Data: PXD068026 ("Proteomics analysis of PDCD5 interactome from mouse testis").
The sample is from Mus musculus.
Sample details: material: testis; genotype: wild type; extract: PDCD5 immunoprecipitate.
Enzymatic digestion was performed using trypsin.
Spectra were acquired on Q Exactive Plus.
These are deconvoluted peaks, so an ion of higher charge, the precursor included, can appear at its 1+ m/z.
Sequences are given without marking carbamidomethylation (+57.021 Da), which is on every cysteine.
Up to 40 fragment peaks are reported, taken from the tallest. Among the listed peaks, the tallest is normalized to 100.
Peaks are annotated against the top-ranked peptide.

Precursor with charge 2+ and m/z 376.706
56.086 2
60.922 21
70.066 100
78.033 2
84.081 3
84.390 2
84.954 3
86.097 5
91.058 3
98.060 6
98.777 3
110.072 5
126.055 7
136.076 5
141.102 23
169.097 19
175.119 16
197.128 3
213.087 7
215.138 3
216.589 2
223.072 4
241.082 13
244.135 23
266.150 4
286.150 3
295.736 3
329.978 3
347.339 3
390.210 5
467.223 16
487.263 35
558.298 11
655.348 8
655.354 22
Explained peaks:
- 175.119: y(1)
- 390.210: y(4)
- 487.263: y(5)
- 244.135: y(5)++
- 558.298: y(6)
- 655.354: y(7)
- 266.150: b(3)
- 286.150: y(3)-NH3
- 141.102: internal PA-CO
- 169.097: internal PA
- 70.066: imm(P)
Assignment: PPAPSAGR - 99%
Share of listed intensity explained: 66% | Backbone bonds with an ion: 5 of 7 | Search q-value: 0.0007 | Source protein: T-complex protein 1 subunit eta (Cct7, P80313) | Protein positions: 529-536 | Measured neutral mass: 751.397 Da | Order not shown by the fragments: S5-G7